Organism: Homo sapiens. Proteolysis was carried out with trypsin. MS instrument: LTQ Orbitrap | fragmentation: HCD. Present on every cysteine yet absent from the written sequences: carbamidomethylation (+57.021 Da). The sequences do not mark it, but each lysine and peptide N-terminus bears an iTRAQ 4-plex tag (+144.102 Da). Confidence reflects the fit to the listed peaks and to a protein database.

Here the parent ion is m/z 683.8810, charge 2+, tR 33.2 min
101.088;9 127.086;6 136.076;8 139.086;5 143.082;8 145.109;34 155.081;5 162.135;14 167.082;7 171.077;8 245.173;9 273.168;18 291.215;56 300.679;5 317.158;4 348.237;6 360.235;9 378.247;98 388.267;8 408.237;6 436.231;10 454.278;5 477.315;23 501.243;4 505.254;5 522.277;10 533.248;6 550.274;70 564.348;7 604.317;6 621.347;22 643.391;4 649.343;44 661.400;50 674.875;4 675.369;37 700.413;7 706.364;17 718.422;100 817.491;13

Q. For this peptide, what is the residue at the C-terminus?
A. That is lysine (K).

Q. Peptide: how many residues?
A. 10 residues in total.

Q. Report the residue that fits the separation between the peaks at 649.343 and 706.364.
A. That is a gap of 57.021, so it matches glycine (G) (residue mass 57.021).

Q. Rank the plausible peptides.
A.
#1 QYNVGPSVSK (99%)

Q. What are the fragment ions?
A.
127.086  internal GP-CO
136.076  imm(Y)
145.109  cleaved tag
155.081  internal GP
245.173  a1
273.168  b1
291.215  y1
360.235  y2-H2O
378.247  y2
408.237  a2
436.231  b2
477.315  y3
522.277  a3
533.248  b3-NH3
550.274  b3
564.348  y4
621.347  a4
643.391  y5-H2O
649.343  b4
661.400  y5
674.875  prec-H2O++
675.369  prec-NH3++
700.413  y6-H2O
706.364  b5
718.422  y6
817.491  y7

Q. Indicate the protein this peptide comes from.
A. Fibronectin (FN1, P02751), residues 1041 to 1050.